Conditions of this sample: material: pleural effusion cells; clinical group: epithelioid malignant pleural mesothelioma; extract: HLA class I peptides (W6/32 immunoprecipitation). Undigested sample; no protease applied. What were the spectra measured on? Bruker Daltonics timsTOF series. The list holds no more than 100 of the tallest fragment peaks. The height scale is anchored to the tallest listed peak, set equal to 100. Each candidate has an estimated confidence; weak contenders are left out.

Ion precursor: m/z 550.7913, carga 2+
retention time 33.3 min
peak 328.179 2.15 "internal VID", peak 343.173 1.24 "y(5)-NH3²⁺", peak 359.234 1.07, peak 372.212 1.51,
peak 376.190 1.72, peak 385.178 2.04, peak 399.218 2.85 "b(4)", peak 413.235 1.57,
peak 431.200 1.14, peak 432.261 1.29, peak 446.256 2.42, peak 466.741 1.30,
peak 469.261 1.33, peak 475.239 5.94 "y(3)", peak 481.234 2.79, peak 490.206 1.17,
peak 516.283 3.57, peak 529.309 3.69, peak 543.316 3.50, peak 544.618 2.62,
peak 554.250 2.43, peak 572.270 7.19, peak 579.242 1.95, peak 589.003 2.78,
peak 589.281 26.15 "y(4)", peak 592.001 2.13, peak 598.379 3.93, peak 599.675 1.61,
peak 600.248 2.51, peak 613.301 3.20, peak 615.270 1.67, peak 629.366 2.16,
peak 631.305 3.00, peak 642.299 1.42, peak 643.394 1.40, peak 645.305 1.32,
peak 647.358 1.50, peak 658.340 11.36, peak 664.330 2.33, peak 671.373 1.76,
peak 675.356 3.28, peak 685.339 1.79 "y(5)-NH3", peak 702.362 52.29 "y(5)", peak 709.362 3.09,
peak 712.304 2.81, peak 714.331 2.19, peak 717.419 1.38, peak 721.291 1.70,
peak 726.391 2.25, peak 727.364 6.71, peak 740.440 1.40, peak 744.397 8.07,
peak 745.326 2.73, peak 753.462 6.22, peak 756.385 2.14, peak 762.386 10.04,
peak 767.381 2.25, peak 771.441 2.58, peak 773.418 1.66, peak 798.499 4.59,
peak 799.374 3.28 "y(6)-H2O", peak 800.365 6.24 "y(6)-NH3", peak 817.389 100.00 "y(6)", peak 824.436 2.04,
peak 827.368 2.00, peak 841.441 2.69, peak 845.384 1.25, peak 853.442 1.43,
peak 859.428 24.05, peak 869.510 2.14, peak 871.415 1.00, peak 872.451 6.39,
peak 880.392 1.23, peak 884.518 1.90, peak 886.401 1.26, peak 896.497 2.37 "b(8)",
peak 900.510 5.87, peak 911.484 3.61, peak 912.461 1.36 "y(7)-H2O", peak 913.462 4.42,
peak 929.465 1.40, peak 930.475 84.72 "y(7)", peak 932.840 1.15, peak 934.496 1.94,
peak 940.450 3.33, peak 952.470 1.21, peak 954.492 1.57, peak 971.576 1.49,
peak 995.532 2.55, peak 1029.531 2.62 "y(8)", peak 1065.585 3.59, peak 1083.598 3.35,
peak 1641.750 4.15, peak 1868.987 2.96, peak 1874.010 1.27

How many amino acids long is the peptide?
Its length is 9 residues.

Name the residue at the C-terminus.
Tryptophan, symbol W.

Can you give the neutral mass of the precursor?
Taking the proton mass 1.00728 off the m/z and then multiplying by 2 gives 1099.568 Da.

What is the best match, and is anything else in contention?
* AVIDLNNRW (99%)